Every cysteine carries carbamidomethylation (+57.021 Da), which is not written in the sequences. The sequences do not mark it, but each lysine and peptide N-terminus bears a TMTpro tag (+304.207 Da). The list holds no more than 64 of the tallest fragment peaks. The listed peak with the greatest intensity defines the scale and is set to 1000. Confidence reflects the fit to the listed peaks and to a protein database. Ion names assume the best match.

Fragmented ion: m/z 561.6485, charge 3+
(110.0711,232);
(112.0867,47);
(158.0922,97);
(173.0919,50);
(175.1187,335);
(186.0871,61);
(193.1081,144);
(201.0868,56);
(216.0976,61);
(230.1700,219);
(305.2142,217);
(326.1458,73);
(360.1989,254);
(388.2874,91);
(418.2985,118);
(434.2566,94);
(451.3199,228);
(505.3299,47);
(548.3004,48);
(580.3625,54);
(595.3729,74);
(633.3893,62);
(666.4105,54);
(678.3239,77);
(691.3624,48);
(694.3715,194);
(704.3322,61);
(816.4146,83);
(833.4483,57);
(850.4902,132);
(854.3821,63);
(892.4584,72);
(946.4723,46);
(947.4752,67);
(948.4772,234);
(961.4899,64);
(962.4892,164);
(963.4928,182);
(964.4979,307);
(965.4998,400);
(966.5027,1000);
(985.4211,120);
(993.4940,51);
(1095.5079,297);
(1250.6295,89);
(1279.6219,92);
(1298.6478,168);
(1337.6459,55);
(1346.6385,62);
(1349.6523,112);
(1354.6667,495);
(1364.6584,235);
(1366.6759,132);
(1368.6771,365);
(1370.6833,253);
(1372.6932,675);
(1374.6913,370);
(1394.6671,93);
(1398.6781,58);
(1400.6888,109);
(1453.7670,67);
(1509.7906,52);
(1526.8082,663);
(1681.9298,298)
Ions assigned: [(451.3199, "y1"), (595.3729, "y3"), (666.4105, "y4"), (850.4902, "y6"), (434.2566, "b1"), (548.3004, "b2"), (833.4483, "b4"), (816.4146, "b4-NH3"), (112.0867, "immonium R-NH3"), (305.2142, "cleaved tag")]
Rank 1: ENERPSAGSK
P(correct): 90%
Other contenders: none found
Theoretical neutral mass: 1681.9244 Da
Bond coverage: 6 of 9
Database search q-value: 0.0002
Source protein: Signal recognition particle subunit SRP68 (Srp68, Q8BMA6)
Location: 39-48
Measured neutral mass: 1681.924 Da

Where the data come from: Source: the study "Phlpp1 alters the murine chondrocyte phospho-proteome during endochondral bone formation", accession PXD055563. The biological material was derived from Mus musculus. Recorded for this sample: material: chondrocytes; extract: total protein (unenriched); fraction: 08. The sample was digested using trypsin. The instrument used was Orbitrap Fusion Lumos.